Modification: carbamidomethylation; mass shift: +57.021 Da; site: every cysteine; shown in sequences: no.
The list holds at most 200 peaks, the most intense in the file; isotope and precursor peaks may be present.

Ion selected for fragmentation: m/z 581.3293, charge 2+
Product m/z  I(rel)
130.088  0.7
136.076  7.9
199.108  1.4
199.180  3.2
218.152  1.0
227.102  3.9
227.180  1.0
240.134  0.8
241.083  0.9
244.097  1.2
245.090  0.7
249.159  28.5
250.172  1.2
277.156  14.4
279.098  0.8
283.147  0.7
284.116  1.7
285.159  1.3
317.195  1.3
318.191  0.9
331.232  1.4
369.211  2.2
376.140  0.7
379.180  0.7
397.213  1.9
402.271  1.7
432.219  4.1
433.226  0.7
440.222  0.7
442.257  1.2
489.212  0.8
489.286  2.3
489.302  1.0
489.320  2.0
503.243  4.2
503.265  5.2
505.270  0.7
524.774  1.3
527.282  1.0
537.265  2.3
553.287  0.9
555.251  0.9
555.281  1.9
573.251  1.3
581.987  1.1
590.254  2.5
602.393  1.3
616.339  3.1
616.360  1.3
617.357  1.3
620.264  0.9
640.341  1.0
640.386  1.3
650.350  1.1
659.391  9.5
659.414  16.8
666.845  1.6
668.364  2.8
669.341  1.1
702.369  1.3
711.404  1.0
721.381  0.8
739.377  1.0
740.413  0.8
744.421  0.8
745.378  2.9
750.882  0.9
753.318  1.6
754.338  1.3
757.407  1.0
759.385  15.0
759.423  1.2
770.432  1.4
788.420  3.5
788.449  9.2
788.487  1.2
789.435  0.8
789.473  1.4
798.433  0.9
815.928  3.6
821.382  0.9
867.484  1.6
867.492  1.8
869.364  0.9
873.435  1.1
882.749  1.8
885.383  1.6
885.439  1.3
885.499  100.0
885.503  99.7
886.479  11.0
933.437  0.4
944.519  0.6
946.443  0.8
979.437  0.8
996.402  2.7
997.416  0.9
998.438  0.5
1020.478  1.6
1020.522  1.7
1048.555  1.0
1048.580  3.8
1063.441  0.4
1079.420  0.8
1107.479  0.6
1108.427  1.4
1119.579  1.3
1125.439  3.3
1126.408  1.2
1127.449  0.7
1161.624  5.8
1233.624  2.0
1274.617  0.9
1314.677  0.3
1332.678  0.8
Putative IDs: {"LYPEGLSALAK": 0.99}
Elemental formula: C54H88N12O16
Calculated mass: 1160.6441 Da
Matched intensity: 42%
Cleavages seen: 9 of 10
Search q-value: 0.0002
Measured neutral mass: 1160.644 Da
Order not fixed by the main ion series: A10-K11
What each peak is:
130.09: y_1-NH3
136.08: Y immonium
199.11: internal-PE-CO
218.15: y_2
227.10: internal-PE
249.16: a_2
277.16: b_2
331.23: y_3
402.27: y_4
489.30: y_5
503.24: b_4
602.39: y_6
659.41: y_7
770.43: y_8-H2O
788.45: y_8
867.49: y_9-H2O
885.50: y_9
944.52: b_9
1048.56: y_10
Likely also present: M(ox)PMLTYDQELADAAR, charge 3, m/z 580.94; its peaks: y_3 317.20, y_4 432.22, y_6 616.34, y_7 745.38

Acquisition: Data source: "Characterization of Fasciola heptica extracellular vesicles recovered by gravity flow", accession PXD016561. In terms of species, the sample is from Fasciola hepatica. The sample: material: extracellular vesicles from excretory-secretory products; time: adult stage, 5 h culture; extract: gravity flow dialysis isolation. Protease used: trypsin.